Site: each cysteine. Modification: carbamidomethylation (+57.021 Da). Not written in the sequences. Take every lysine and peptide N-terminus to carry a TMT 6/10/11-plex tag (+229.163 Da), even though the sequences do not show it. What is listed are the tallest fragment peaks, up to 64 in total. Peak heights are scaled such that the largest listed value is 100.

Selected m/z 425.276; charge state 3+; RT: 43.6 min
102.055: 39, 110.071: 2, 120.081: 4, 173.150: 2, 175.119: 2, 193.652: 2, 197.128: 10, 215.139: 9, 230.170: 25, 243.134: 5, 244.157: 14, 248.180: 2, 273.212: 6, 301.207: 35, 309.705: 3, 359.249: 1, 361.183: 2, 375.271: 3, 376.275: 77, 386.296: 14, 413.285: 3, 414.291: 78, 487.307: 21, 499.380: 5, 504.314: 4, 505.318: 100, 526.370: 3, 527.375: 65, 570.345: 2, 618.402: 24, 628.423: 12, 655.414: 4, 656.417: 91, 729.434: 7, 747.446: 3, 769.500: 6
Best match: AILEIEK [99%]
Mods: only the fixed ones | Chemical formula: C53[13C]8H106N10[15N]2O16 | Calculated mass: 1272.8059 Da | Share of listed intensity explained: 94% | Bond coverage: 6 of 6 | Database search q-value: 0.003 | Observed mass: 1272.806 Da | Order taken from the database: none
Fragment ions: 376.275 = y1 | 505.318 = y2 | 618.402 = y3 | 309.705 = y3^2+ | 747.446 = y4 | 487.307 = y6^2+ | 301.207 = b1 | 414.291 = b2 | 527.375 = b3 | 656.417 = b4 | 769.500 = b5 | 359.249 = y1-NH3 | 244.157 = y2-H2O^2+ | 729.434 = y4-H2O | 273.212 = a1 | 386.296 = a2 | 499.380 = a3 | 628.423 = a4 | 215.139 = LE-CO internal | 243.134 = LE internal | 102.055 = immonium E | 230.170 = tag ion

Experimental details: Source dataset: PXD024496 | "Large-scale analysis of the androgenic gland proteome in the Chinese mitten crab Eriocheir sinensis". Biological source: Eriocheir sinensis. The protease used was trypsin. Instrument: Q Exactive HF, HCD.